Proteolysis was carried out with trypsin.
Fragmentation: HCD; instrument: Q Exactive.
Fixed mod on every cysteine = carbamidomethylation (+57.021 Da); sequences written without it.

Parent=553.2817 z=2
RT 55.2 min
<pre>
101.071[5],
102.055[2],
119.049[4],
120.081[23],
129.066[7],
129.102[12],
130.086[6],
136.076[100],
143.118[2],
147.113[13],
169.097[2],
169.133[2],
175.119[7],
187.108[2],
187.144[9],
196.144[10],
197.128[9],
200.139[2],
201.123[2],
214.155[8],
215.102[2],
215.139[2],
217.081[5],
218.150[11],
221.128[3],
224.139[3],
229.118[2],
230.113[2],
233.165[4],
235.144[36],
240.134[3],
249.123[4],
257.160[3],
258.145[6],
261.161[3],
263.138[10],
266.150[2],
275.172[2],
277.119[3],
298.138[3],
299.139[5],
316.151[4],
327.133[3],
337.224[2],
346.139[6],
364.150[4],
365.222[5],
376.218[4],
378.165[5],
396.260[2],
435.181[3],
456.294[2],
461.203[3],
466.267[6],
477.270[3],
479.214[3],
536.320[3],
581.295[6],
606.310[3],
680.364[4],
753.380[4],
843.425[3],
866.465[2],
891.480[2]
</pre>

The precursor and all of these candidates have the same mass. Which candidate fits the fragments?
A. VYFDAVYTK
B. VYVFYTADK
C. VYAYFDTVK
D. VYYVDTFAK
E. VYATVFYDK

Answer: D
Matches (b and y ions) = 3 for A, 3 for B, 3 for C, 8 for D and 3 for E.

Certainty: 99%
Annotated peaks: 120.081 is imm(F), 129.102 is y1-H2O, 130.086 is y1-NH3, 136.076 is imm(Y), 147.113 is y1, 187.108 is int VD-CO, 200.139 is y2-H2O, 201.123 is y2-NH3, 215.102 is int VD, 217.081 is int DT, 218.150 is y2, 221.128 is int TF-CO, 235.144 is a2, 249.123 is int TF, 263.138 is b2, 298.138 is int VDT-H2O, 299.139 is int YY-CO, 316.151 is int VDT, 327.133 is int YY, 346.139 is int DTF-H2O, 364.150 is int DTF, 365.222 is y3, 378.165 is int YVD, 466.267 is y4, 479.214 is int YVDT, 581.295 is y5, 680.364 is y6, 843.425 is y7